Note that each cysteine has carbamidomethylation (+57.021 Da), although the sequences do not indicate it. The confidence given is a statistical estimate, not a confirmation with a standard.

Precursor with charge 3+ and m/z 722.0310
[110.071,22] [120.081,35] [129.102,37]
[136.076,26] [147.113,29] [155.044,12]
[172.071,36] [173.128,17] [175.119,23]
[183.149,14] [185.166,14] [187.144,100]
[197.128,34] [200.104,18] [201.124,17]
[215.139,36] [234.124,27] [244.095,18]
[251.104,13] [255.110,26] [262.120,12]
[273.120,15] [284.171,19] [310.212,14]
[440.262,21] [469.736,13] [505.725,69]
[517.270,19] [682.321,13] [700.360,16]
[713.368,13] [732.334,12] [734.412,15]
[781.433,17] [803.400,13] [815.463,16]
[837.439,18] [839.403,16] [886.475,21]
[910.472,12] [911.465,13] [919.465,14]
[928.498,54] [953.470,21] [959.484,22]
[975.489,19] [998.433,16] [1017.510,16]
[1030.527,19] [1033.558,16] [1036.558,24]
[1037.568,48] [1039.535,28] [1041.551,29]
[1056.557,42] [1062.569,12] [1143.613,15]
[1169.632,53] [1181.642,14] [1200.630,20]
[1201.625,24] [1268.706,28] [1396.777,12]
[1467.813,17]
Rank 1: TILSNQTVDIPENVDINLK and a calcium ion in place of two protons (+37.947 Da), position not fixed by the fragments (40%)
Ion assignments:
[110.071,22][unknown] [120.081,35][unknown] [129.102,37][y1-18]
[136.076,26][unknown] [147.113,29][y1] [155.044,12][unknown]
[172.071,36][unknown] [173.128,17][unknown] [175.119,23][unknown]
[183.149,14][unknown] [185.166,14][unknown] [187.144,100][a2]
[197.128,34][b2-18] [200.104,18][unknown] [201.124,17][unknown]
[215.139,36][b2] [234.124,27][unknown] [244.095,18][unknown]
[251.104,13][unknown] [255.110,26][unknown] [262.120,12][unknown]
[273.120,15][unknown] [284.171,19][unknown] [310.212,14][b3-18]
[440.262,21][unknown] [469.736,13][unknown] [505.725,69][unknown]
[517.270,19][unknown] [682.321,13][unknown] [700.360,16][unknown]
[713.368,13][unknown] [732.334,12][unknown] [734.412,15][unknown]
[781.433,17][unknown] [803.400,13][unknown] [815.463,16][y7]
[837.439,18][unknown] [839.403,16][unknown] [886.475,21][unknown]
[910.472,12][unknown] [911.465,13][unknown] [919.465,14][unknown]
[928.498,54][unknown] [953.470,21][unknown] [959.484,22][unknown]
[975.489,19][unknown] [998.433,16][unknown] [1017.510,16][unknown]
[1030.527,19][unknown] [1033.558,16][unknown] [1036.558,24][unknown]
[1037.568,48][unknown] [1039.535,28][unknown] [1041.551,29][y9]
[1056.557,42][unknown] [1062.569,12][unknown] [1143.613,15][unknown]
[1169.632,53][unknown] [1181.642,14][unknown] [1200.630,20][unknown]
[1201.625,24][unknown] [1268.706,28][unknown] [1396.777,12][unknown]
[1467.813,17][unknown]

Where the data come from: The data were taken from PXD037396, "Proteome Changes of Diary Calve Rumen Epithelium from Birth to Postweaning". Sampled organism(s): Bos taurus. The sample: strain: Holstein; material: rumen epithelium. Digest: trypsin. Fragmentation by HCD; spectra measured on Q Exactive HF.